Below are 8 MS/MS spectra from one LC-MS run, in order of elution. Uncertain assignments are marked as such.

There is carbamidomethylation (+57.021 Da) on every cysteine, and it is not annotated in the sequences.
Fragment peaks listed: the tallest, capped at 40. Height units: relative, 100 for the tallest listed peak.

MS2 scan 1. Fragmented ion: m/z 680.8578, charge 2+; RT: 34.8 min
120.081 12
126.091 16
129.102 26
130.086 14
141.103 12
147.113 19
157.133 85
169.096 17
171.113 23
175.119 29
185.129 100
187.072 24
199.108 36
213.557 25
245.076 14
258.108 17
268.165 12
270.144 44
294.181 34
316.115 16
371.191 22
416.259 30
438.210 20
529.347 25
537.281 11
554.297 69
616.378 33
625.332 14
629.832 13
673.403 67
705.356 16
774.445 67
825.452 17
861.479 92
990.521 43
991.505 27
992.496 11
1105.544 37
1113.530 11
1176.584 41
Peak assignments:
175.12  y(1)
416.26  y(3)
529.35  y(4)
616.38  y(5)
673.40  y(6)
774.45  y(7)
861.48  y(8)
990.52  y(9)
1105.54  y(10)
1176.58  y(11)
185.13  b(2)
371.19  b(4)
157.13  a(2)
187.07  int(AD)
245.08  int(DE)
258.11  int(AAD)
316.12  int(ADE)
126.09  imm(K(ac)-NH3)
ID: LAADESTGSIAK(+42.01)R
Confidence in the match: 0.99
Elemental formula: C56H97N17O22
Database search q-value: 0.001
Termini: one end was not made by the enzyme

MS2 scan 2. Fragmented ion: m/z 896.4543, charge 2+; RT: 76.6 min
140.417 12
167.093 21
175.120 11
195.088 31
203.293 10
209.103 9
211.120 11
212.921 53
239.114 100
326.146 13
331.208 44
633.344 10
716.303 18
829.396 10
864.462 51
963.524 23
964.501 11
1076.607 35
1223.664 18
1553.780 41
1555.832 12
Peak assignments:
175.12  y(1)
331.21  y(3)
864.46  y(7)
963.52  y(8)
1076.61  y(9)
1223.66  y(10)
1553.78  y(13)
239.11  b(2)
326.15  b(3)
716.30  b(6)
829.40  b(7)
211.12  a(2)
ID: THSDQFLVSFK(+56.03)DVGR
Confidence in the match: 0.85
Elemental formula: C80H122N22O25
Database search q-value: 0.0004

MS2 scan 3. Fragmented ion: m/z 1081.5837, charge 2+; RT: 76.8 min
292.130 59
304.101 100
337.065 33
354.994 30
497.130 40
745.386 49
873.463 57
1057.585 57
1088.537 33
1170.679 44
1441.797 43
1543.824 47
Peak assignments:
745.39  y(7)
873.46  y(8)
1057.59  y(9)
1170.68  y(10)
1441.80  y(13)
1543.82  b(15)-H2O
292.13  int(YQ)
ID: GTYQGLTATVLK(+56.03)QGSNQAIR
Confidence in the match: 0.40

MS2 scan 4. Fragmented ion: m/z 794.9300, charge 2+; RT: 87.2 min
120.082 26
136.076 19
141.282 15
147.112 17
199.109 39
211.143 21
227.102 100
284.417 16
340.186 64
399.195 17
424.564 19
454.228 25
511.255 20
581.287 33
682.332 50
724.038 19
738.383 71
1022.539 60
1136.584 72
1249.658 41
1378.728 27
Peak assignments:
581.29  y(5)
682.33  y(6)
1022.54  y(9)
1136.58  y(10)
1249.66  y(11)
1378.73  y(12)
738.38  y(13) 2+
211.14  b(2)
340.19  b(3)
199.11  int(PE-CO)
227.10  int(PE)
454.23  int(PELN)
120.08  imm(F)
ID: IPELNGK(+42.01)LTGMAFR
Confidence in the match: 0.99
Elemental formula: C71H117N19O20S
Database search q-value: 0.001
Termini: one end was not made by the enzyme

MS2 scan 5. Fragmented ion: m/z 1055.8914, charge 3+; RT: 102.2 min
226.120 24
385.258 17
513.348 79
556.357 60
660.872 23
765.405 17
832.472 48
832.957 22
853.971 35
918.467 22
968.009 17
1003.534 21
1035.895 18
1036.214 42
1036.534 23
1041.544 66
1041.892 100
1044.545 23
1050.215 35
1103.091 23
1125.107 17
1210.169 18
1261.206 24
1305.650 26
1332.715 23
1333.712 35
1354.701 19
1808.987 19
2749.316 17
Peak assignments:
385.26  y(3)
556.36  y(4)
660.87  y(11) 2+
853.97  y(14) 2+
968.01  y(16) 2+
1003.53  y(17) 2+
918.47  b(10)
1305.65  b(25) 2+
226.12  b(2)-H2O
1050.22  precursor-NH3 3+
ID: KDGSASGTTLLEALDCILPPTRPTDK(+43.01)PLR
Confidence in the match: 0.30
Competing matches: K(+43.01)DGSASGTTLLEALDCILPPTRPTDKPLR, 0.05
Too few site-determining ions to place the modification firmly.

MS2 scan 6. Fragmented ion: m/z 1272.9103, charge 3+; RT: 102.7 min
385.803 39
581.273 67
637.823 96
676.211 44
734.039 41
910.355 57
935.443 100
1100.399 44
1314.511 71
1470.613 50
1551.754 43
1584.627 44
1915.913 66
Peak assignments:
910.36  y(7)
1314.51  y(10)
1470.61  y(12)
1584.63  y(13)
935.44  b(7)
581.27  b(9) 2+
637.82  b(10) 2+
ID: RHPYFYAPELLYYAN(+0.98)K(+42.01)YNGVFQECCQAEDK
Confidence in the match: 0.35
Competing matches: RHPYFYAPELLYYANK(+42.01)YN(+0.98)GVFQECCQAEDK, 0.20

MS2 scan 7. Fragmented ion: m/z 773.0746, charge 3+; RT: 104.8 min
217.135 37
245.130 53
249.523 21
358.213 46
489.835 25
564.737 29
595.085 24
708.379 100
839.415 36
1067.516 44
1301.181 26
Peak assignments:
708.38  y(6)
839.42  y(7)
1067.52  y(9)
358.21  b(3)
217.14  int(PF-CO)
245.13  int(PF)
ID: IPFLLSGTSYK(+42.01)DLMPHDLAR as its M+1 isotope
Confidence in the match: 0.60

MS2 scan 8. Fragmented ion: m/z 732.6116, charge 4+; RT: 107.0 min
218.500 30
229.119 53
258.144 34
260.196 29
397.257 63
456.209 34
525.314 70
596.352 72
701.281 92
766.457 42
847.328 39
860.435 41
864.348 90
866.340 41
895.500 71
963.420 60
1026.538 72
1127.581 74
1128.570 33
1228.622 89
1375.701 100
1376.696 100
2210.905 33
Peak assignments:
260.20  y(2)
397.26  y(3)
525.31  y(5)
596.35  y(6)
766.46  y(7)
895.50  y(8)
1026.54  y(9)
1127.58  y(10)
1228.62  y(11)
1375.70  y(12)
860.44  y(16) 2+
229.12  int(VE)
258.14  int(TGV)
1376.70  y(12) 13C
ID: W(+15.99)GEAGAEYVVESTGVFTTMEK(+42.01)AGAHLK as its M+1 isotope
Confidence in the match: 0.85
Elemental formula: C130H196N32O43S

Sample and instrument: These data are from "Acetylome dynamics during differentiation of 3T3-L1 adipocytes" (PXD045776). Species sampled: Mus musculus. Sample details: strain: 3T3-L1; material: differentiating adipocyte cells; extract: acetyl-lysine peptide immunoaffinity enrichment. The proteins were cleaved with trypsin. Data acquired on Q Exactive HF.